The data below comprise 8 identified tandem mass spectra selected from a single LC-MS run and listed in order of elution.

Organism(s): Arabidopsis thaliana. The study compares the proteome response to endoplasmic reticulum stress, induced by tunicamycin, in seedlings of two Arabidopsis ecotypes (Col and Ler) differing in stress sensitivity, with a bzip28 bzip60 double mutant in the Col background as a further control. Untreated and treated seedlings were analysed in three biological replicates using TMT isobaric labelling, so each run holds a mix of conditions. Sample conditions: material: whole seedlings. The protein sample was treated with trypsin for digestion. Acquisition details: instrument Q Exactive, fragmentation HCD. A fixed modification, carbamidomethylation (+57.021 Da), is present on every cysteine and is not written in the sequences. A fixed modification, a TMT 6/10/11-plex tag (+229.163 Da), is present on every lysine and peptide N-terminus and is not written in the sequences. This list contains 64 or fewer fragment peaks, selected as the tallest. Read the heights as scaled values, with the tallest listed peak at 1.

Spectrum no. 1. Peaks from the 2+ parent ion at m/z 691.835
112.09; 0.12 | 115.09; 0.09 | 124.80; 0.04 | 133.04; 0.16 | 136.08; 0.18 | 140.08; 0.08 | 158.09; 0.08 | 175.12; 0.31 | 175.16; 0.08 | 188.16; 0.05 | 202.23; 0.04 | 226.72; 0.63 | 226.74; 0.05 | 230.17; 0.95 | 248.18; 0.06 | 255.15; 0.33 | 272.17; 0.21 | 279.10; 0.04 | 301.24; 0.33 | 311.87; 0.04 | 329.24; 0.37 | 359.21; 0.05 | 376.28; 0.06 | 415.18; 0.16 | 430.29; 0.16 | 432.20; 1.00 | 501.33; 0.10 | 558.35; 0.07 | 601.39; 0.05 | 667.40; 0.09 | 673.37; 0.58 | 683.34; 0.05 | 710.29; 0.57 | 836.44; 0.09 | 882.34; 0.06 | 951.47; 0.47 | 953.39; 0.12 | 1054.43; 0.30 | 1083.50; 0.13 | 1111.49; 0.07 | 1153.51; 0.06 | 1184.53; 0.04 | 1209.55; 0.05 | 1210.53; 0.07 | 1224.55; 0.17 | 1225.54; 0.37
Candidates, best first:
1. VTAGDYDCPR, strong, 90%
Modifications: only the fixed ones; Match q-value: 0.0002; Residues the ladder does not order: none
Peaks accounted for: y1 = 175.12, y2 = 272.17, y3 = 432.20, y5 = 710.29, y7 = 882.34, y8 = 953.39, y9 = 1054.43, b1 = 329.24, b2 = 430.29, b3 = 501.33, b4 = 558.35, b5 = 673.37, b6 = 836.44, b7 = 951.47, b8 = 1111.49, y1-NH3 = 158.09, y2-NH3 = 255.15, y3-NH3 = 415.18, a1 = 301.24, a8 = 1083.50, internal DY = 279.10, Imm-R-NH3 = 112.09, Imm-C(cam) = 133.04, Imm-Y = 136.08, cleaved tag = 230.17

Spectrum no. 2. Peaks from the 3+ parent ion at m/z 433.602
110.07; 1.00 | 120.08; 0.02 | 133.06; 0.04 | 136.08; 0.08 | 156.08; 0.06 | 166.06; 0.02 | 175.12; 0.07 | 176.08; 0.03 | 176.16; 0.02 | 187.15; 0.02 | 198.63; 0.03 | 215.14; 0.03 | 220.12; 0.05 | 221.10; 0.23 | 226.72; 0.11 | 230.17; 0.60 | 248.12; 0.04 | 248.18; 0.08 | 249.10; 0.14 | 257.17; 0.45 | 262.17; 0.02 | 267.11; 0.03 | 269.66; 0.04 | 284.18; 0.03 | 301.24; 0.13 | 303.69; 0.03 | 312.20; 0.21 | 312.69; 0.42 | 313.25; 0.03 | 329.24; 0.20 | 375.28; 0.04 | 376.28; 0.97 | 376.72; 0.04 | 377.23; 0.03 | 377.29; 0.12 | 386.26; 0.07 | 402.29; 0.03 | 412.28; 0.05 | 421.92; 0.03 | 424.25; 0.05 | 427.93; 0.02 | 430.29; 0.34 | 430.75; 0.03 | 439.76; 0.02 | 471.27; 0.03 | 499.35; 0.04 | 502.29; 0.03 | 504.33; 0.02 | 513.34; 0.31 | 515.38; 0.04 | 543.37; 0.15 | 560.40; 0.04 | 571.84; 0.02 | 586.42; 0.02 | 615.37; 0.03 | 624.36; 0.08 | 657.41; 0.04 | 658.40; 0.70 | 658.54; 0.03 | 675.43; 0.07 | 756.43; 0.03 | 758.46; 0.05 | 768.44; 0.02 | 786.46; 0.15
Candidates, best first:
1. VTLDQHK, very strong, 99%
Modifications: only the fixed ones; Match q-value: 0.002; Residues the ladder does not order: none
Peaks accounted for: y1 = 376.28, y2 = 513.34, y2++ = 257.17, y4 = 756.43, b1 = 329.24, b2 = 430.29, b3 = 543.37, b4 = 658.40, b5 = 786.46, y3-NH3++ = 312.69, b2-H2O = 412.28, b5-H2O = 768.44, a1 = 301.24, a2 = 402.29, a3 = 515.38, a5 = 758.46, prec-NH3+++ = 427.93, internal TL-CO = 187.15, internal TL = 215.14, Imm-H = 110.07, cleaved tag = 230.17, y1 isotope = 377.29

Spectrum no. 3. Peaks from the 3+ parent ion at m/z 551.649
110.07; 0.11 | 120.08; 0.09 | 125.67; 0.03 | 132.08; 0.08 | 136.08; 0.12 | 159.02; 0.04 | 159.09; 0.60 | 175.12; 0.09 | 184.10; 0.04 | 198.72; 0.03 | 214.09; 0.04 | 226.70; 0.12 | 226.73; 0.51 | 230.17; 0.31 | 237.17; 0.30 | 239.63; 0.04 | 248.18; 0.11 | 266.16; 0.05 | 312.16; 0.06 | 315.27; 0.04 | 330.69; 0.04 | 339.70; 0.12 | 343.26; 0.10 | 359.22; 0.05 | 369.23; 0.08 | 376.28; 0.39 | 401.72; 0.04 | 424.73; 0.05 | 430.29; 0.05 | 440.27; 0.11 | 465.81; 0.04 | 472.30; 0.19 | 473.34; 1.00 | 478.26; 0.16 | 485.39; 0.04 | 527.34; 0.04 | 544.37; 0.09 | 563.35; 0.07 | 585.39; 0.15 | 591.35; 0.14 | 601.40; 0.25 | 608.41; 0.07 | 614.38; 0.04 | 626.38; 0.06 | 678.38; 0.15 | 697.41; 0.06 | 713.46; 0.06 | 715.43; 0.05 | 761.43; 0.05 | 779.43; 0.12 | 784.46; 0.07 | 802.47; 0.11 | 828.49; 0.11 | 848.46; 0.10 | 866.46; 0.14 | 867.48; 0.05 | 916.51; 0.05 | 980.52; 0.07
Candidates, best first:
1. TM(ox)ISTSWGAPK, very strong, 99%
Modifications: oxidation on M2; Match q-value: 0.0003; Residues the ladder does not order: T1-M2
Peaks accounted for: y1 = 376.28, y2 = 473.34, y2++ = 237.17, y3 = 544.37, y4 = 601.40, b2 = 478.26, b3 = 591.35, b4 = 678.38, b5 = 779.43, b6 = 866.46, y3-NH3 = 527.34, b4-CH4SO = 614.38, b5-CH4SO = 715.43, b6-CH4SO = 802.47, b6-H2O = 848.46, a3 = 563.35, Imm-W = 159.09, cleaved tag = 230.17, b6 isotope = 867.48
Looks chimeric with: ELLQDEASVAPPR, charge 3, m/z 551.98; its peaks: y1 = 175.12, y3 = 369.23, y4 = 440.27, b2 = 472.30, b3 = 585.39, y7 = 697.41

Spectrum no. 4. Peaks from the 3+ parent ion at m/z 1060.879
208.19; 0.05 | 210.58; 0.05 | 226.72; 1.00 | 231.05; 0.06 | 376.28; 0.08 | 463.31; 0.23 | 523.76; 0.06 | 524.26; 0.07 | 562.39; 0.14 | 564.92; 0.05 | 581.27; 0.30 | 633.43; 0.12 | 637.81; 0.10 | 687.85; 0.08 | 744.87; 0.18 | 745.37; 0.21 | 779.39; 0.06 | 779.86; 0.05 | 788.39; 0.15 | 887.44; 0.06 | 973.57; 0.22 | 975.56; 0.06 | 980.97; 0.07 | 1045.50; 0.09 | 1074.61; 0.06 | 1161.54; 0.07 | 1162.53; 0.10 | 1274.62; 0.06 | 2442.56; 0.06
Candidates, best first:
1. RECQQDDIVDSLTTSETPNEAVSK, strong, 90%
Modifications: only the fixed ones; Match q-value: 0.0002; Protein's organism: Arabidopsis thaliana; Residues the ladder does not order: R1-D6, V9-D10, L12-E16, P18-E20
Peaks accounted for: y1 = 376.28, y2 = 463.31, y3 = 562.39, y4 = 633.43, y7 = 973.57, y8 = 1074.61, b6++ = 523.76, b7 = 1161.54, b7++ = 581.27, b8 = 1274.62, b8++ = 637.81, b10++ = 744.87, b11++ = 788.39, y11-NH3++ = 687.85, b11-H2O++ = 779.39, b11-NH3++ = 779.86, b15-NH3++ = 980.97, b16-NH3++ = 1045.50, b6++ isotope = 524.26, b10++ isotope = 745.37, b7 isotope = 1162.53

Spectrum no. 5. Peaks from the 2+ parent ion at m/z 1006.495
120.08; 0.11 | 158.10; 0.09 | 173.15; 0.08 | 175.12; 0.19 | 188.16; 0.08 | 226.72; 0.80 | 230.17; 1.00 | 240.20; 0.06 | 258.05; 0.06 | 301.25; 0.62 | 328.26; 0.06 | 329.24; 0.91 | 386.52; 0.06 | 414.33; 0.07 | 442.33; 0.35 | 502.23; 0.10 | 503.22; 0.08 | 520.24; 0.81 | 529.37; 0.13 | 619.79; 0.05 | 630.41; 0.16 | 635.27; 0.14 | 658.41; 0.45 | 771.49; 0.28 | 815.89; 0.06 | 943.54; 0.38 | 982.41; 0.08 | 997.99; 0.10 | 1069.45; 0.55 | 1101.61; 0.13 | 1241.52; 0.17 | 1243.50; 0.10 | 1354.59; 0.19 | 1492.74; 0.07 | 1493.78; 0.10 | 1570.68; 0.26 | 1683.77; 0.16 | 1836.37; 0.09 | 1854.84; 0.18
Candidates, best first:
1. VISELGDSAFEDQCGR, very strong, 99%
Modifications: only the fixed ones; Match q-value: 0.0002; Residues the ladder does not order: G6-D7, F10-E11, Q13-G15
Peaks accounted for: y1 = 175.12, y4 = 520.24, y5 = 635.27, y8 = 982.41, y9 = 1069.45, y11 = 1241.52, y12 = 1354.59, y14 = 1570.68, y15 = 1683.77, b1 = 329.24, b2 = 442.33, b3 = 529.37, b4 = 658.41, b5 = 771.49, b7 = 943.54, b9 = 1101.61, b12 = 1492.74, y1-NH3 = 158.10, y4-H2O = 502.23, y4-NH3 = 503.22, a1 = 301.25, a2 = 414.33, a4 = 630.41, prec-NH3++ = 997.99, Imm-F = 120.08, cleaved tag = 230.17

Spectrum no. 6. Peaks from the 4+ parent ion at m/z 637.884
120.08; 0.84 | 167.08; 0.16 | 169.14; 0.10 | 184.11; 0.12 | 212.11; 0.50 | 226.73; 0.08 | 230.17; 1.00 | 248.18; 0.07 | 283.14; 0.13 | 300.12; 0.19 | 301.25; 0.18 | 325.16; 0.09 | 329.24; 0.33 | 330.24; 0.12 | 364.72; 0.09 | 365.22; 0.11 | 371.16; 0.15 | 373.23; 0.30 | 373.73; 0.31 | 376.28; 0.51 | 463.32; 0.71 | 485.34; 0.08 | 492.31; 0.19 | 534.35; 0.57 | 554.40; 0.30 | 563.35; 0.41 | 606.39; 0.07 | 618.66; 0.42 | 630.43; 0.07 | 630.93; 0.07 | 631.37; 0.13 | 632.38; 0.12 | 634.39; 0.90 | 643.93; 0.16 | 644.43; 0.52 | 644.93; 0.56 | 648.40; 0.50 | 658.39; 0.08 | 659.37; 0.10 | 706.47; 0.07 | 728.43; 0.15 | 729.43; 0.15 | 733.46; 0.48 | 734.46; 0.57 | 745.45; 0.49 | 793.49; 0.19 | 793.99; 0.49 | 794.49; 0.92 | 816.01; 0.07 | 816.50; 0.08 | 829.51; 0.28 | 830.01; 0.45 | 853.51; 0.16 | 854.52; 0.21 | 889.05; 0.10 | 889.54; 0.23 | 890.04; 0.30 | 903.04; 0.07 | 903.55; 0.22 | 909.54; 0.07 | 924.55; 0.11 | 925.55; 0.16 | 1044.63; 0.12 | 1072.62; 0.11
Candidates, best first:
1. VYAAVPVKPSDAFPNASK, very strong, 99%
Modifications: only the fixed ones; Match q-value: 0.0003; Residues the ladder does not order: P6-K8, P9-D11, A12-F13
Peaks accounted for: y1 = 376.28, y2 = 463.32, y3 = 534.35, y4 = 648.40, y5 = 745.45, y5++ = 373.23, b1 = 329.24, b2 = 492.31, b3 = 563.35, b4 = 634.39, b5 = 733.46, b8++ = 643.93, b11++ = 793.49, y4-NH3 = 631.37, y5-NH3 = 728.43, y5-NH3++ = 364.72, a1 = 301.25, a4 = 606.39, internal PN-CO = 184.11, internal PN = 212.11, internal PNA = 283.14, internal PSD = 300.12, internal PSDA = 371.16, internal PVK = 554.40, internal PVKPSD = 853.51, Imm-F = 120.08, cleaved tag = 230.17, b1 isotope = 330.24

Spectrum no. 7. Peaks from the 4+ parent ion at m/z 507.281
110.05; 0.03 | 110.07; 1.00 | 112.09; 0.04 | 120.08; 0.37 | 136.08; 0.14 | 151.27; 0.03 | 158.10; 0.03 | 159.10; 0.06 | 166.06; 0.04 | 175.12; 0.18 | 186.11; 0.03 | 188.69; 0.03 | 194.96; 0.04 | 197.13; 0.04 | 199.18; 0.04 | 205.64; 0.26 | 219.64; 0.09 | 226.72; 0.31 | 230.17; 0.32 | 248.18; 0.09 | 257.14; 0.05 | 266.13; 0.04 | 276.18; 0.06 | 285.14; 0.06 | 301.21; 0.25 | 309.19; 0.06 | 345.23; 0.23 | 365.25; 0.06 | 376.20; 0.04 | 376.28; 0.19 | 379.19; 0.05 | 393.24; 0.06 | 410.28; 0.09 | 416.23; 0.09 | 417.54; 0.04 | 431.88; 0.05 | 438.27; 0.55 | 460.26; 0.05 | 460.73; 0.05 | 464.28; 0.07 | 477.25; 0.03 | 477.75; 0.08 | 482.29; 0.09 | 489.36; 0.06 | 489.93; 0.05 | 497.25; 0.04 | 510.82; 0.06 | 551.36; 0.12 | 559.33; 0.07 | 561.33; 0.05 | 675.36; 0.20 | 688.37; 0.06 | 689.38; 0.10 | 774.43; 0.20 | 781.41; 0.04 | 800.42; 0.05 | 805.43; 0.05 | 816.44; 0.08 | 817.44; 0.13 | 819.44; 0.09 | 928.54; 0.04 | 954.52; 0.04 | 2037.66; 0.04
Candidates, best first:
1. AHLLFDFHQEVDGLR, very strong, 99%
Modifications: only the fixed ones; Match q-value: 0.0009; Protein's organism: Arabidopsis thaliana; Residues the ladder does not order: L4-F7, G13-L14
Peaks accounted for: y1 = 175.12, y3 = 345.23, y4 = 460.26, y5 = 559.33, y6 = 688.37, y7 = 816.44, y8++ = 477.25, b1 = 301.21, b2 = 438.27, b2++ = 219.64, b3 = 551.36, b3++ = 276.18, b10+++ = 489.93, y1-NH3 = 158.10, a2 = 410.28, internal FH-CO = 257.14, internal HQ = 266.13, internal FH = 285.14, internal LFD = 376.20, Imm-H = 110.07, Imm-R-NH3 = 112.09, Imm-F = 120.08, cleaved tag = 230.17

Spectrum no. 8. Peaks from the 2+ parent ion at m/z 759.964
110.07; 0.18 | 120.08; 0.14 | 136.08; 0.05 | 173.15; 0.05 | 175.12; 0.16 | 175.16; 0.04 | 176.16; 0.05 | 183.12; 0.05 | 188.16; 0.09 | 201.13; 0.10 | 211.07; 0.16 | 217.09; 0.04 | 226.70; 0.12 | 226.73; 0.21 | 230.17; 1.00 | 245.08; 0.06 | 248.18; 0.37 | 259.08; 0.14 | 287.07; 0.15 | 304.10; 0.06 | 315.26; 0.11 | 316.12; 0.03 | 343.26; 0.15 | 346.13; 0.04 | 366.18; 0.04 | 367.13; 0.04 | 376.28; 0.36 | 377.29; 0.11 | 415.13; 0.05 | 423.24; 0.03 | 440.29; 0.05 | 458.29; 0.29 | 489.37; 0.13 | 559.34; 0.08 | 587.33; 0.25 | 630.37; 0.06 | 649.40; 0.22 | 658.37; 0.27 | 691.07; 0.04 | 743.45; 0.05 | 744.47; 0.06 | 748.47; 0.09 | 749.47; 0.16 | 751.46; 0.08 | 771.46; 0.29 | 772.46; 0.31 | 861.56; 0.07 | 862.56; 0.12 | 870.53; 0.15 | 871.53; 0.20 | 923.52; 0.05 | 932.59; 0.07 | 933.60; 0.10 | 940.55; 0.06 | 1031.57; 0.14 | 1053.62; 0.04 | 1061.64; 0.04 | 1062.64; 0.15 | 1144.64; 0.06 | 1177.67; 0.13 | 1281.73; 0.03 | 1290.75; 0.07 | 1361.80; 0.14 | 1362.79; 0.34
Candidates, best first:
1. LDEALVCLK, very strong, 99%
Modifications: only the fixed ones; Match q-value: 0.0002; Residues the ladder does not order: none
Peaks accounted for: y1 = 376.28, y2 = 489.37, y3 = 649.40, y4 = 748.47, y5 = 861.56, y6 = 932.59, y7 = 1061.64, b1 = 343.26, b2 = 458.29, b3 = 587.33, b4 = 658.37, b5 = 771.46, b6 = 870.53, b2-H2O = 440.29, a1 = 315.26, a3 = 559.34, a4 = 630.37, a5 = 743.45, prec-NH3++ = 751.46, internal DEA = 316.12, cleaved tag = 230.17, y1 isotope = 377.29